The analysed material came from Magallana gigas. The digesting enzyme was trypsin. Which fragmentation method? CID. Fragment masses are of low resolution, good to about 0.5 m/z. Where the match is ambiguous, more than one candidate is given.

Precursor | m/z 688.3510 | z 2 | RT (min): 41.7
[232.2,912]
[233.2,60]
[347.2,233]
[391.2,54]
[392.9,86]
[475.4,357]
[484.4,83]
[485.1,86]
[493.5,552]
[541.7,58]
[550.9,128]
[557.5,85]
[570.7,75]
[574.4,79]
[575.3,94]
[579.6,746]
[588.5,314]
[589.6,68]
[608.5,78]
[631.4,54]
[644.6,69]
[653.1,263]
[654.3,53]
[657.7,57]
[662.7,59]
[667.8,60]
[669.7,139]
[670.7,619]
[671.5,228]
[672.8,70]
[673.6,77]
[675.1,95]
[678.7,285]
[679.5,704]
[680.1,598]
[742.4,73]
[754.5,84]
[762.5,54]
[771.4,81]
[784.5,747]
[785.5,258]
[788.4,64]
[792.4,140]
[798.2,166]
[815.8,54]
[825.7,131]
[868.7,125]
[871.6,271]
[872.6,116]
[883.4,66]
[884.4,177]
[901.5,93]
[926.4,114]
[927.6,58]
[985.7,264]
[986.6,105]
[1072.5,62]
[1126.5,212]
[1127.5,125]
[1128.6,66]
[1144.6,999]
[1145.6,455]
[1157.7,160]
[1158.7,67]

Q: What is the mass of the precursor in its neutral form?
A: 1374.687 Da, where the mass equals 2 times (m/z − 1.00728).

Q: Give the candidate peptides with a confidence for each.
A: AFGDNSPVIKDGR
Confidence: 99%

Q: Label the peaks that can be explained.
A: 1144.6 (b11), 232.2 (y2), 784.5 (y7), 579.6 (y11(2+)), 679.5 (precursor-H2O(2+)), 493.5 (y9(2+)), 1145.6 (b11 M+1), 475.4 (y4), 588.5 (y5), 871.6 (y8), 985.7 (y9), 653.1 (y12(2+)), 785.5 (y7 M+1), 347.2 (y3), 1126.5 (b11-H2O), 884.4 (b9-NH3), 1157.7 (y11), 550.9 (y10(2+)), 1127.5 (b11-H2O M+1), 872.6 (y8 M+1), 986.6 (y9 M+1), 575.3 (b6-NH3), 901.5 (b9), 392.9 (y7(2+)), 484.4 (y9-H2O(2+)), 771.4 (b8-NH3), 574.4 (b6-H2O), 589.6 (y5 M+1), 1158.7 (y11 M+1), 883.4 (b9-H2O), 788.4 (b8), 391.2 (b4)

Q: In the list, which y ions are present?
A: y2, y3, y4, y5, y7, y8, y9, y10, y11 and y12.

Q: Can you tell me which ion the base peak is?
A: That's b11 at m/z 1144.6, in other words the first 11 residues (AFGDNSPVIKD), charge 1+.